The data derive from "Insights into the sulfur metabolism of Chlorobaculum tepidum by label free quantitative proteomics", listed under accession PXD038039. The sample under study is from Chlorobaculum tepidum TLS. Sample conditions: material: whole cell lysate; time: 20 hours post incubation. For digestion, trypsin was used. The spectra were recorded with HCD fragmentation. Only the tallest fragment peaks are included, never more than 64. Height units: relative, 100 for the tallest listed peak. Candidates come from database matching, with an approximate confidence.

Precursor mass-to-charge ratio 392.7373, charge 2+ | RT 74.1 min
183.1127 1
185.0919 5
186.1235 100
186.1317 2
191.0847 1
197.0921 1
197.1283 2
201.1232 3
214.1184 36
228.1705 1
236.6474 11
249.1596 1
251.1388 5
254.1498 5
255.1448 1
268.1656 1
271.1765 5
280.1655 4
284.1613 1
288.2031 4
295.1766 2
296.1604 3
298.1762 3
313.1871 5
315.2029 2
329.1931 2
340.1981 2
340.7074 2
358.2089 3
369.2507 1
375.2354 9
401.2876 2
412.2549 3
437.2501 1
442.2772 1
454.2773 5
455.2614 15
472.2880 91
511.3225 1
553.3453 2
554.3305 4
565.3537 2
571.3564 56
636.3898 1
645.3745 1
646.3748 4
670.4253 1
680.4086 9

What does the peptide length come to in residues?
7 amino acid residues.

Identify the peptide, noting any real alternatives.
NVVPSLR (99%)

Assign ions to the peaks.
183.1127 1 internal-SL-H2O
185.0919 5 internal-PS
186.1235 100 a2
186.1317 2 ?
191.0847 1 ?
197.0921 1 b2-NH3
197.1283 2 internal-VP
201.1232 3 internal-SL
214.1184 36 b2
228.1705 1 ?
236.6474 11 y4++
249.1596 1 ?
251.1388 5 ?
254.1498 5 ?
255.1448 1 ?
268.1656 1 ?
271.1765 5 y2-NH3
280.1655 4 internal-PSL-H2O
284.1613 1 internal-VPS
288.2031 4 y2
295.1766 2 b3-H2O
296.1604 3 b3-NH3
298.1762 3 internal-PSL
313.1871 5 b3
315.2029 2 ?
329.1931 2 ?
340.1981 2 ?
340.7074 2 ?
358.2089 3 y3-NH3
369.2507 1 ?
375.2354 9 y3
401.2876 2 ?
412.2549 3 ?
437.2501 1 ?
442.2772 1 ?
454.2773 5 y4-H2O
455.2614 15 y4-NH3
472.2880 91 y4
511.3225 1 ?
553.3453 2 y5-H2O
554.3305 4 y5-NH3
565.3537 2 ?
571.3564 56 y5
636.3898 1 ?
645.3745 1 ?
646.3748 4 ?
670.4253 1 y6
680.4086 9 ?

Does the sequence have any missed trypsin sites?
Zero.

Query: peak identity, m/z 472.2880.
That peak, m/z 472.2880, is y4: the last 4 residues (PSLR), charge 1+.

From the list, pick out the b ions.
b2 and b3.

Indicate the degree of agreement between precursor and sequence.
The error is -0.3 ppm, given a calculated m/z of 392.7374.